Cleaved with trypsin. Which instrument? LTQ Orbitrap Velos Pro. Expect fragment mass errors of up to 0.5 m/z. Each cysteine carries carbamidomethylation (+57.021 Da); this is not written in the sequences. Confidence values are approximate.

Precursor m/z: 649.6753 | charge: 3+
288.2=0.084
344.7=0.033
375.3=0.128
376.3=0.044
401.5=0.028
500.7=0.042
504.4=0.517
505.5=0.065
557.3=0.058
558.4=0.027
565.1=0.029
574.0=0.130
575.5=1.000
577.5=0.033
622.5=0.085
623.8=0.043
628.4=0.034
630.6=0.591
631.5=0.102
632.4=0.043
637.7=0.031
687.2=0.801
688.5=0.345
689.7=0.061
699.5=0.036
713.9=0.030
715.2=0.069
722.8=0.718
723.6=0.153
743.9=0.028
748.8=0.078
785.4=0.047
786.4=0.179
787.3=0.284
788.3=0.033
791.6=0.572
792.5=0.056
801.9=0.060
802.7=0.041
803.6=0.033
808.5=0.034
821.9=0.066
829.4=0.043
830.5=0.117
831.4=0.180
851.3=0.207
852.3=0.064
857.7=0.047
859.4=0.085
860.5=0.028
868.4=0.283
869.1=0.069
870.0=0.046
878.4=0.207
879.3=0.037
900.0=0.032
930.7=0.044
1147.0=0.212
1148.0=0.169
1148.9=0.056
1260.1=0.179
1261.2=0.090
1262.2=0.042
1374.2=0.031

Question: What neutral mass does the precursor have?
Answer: M = (m/z − 1.00728) × 3 = 1946.004 Da.

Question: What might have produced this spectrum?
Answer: {"VISENMETLELLAESLR": "99%"}

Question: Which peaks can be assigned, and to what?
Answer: 288.2: y2, 375.3: y3, 376.3: y3 M+1, 504.4: y4, 505.5: y4 M+1, 557.3: y5-H2O, 574.0: b10++, 575.5: y5, 630.6: b11++, 637.7: y11++, 687.2: b12++, 688.5: y6, 689.7: y6 M+1, 722.8: b13++, 786.4: b7-NH3, 787.3: b14++, 830.5: b15++, 859.4: y15-H2O++ or y15-NH3++, 868.4: y15++, 878.4: b16-H2O++, 930.7: y8

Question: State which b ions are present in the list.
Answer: b10, b11, b12, b13, b14 and b15.

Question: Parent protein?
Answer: ATP-dependent zinc metalloprotease FtsH (ftsH, A0AAE2EIY8, Mycoplasma mycoides), residues 574 to 590.

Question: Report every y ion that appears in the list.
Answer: y2, y3, y4, y5, y6, y8, y11 and y15.